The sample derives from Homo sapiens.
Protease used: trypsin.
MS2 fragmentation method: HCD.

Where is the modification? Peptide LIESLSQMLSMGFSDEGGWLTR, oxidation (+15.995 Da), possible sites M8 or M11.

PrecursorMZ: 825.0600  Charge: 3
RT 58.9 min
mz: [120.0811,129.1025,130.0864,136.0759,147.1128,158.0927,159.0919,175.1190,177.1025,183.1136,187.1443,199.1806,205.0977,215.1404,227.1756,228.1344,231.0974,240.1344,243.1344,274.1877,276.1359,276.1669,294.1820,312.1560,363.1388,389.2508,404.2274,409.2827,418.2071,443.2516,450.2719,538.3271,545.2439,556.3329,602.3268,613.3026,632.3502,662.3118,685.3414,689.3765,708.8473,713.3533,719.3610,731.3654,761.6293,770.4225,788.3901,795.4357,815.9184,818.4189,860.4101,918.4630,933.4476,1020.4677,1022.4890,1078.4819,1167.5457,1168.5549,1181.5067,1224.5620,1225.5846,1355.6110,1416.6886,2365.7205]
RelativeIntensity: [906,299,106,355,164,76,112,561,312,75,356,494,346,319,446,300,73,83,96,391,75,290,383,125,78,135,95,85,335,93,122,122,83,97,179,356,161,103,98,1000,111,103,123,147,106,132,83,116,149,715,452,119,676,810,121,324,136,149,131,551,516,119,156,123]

The answer is M8, corresponding to LIESLSQM(ox)LSMGFSDEGGWLTR. Take b8 at 918.4630 and y12 at 1355.6110: this evidence fits M8 and not M11.

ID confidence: 0.85
What each peak is:
  120.0811 imm. F
  158.0927 y1-NH3
  159.0919 imm. W
  175.1190 y1
  177.1025 internal-GF-CO
  187.1443 internal-LT-CO
  199.1806 a2
  205.0977 internal-GF
  215.1404 internal-LT
  227.1756 b2
  243.1344 internal-IE
  276.1669 y2
  389.2508 y3
  443.2516 b4
  538.3271 b5-H2O
  556.3329 b5
  632.3502 y5
  689.3765 y6
  818.4189 y7
  918.4630 b8
  933.4476 y8
  1020.4677 y9
  1167.5457 y10
  1168.5549 y10 13C
  1224.5620 y11
  1355.6110 y12